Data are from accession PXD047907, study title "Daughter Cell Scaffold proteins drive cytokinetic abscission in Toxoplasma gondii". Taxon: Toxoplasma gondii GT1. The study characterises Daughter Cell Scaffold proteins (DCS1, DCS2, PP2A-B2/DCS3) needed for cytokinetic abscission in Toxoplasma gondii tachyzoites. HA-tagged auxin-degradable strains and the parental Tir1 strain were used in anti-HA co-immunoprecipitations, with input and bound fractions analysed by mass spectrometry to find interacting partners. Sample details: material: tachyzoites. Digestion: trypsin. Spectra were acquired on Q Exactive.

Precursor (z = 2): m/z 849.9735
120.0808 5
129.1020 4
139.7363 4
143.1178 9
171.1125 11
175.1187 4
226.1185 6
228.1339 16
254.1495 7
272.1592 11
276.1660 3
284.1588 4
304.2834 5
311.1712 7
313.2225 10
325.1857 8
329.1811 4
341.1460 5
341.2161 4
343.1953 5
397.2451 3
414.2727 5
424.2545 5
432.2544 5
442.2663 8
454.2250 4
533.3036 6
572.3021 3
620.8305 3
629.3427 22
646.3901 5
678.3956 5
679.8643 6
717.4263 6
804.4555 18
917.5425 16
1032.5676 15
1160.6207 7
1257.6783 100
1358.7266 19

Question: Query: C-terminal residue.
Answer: R, that is, arginine.

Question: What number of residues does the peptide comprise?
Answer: Length: 17 residues.

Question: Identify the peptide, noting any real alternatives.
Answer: AVGLTPQDLSALTGVTR - very high, 99%

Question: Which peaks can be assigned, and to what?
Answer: a2 = 143.12; b2 = 171.11; y1 = 175.12; PQ internal = 226.12; b3 = 228.13; GLT-H2O internal = 254.15; GLT internal = 272.16; y2 = 276.17; a4 = 313.22; PQD internal = 341.15; b4 = 341.22; ALTG internal = 343.20; a5 = 414.27; b5-H2O = 424.25; y4 = 432.25; b5 = 442.27; y5 = 533.30; y11-NH3²⁺ = 572.30; y12-NH3²⁺ = 620.83; y12²⁺ = 629.34; y6 = 646.39; y13²⁺ = 679.86; y7 = 717.43; y8 = 804.46; y9 = 917.54; y10 = 1032.57; y11 = 1160.62; y12 = 1257.68; y13 = 1358.73

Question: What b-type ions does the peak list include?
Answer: b2, b3, b4 and b5.

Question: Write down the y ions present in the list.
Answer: y1, y2, y4, y5, y6, y7, y8, y9, y10, y11, y12 and y13.

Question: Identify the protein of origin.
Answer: Perforin-like protein PLP1 (TGGT1_204130, S7UUF6), residues 805 to 821.

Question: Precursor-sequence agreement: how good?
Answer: Since the calculated m/z is 849.9729, the error works out to +0.7 ppm.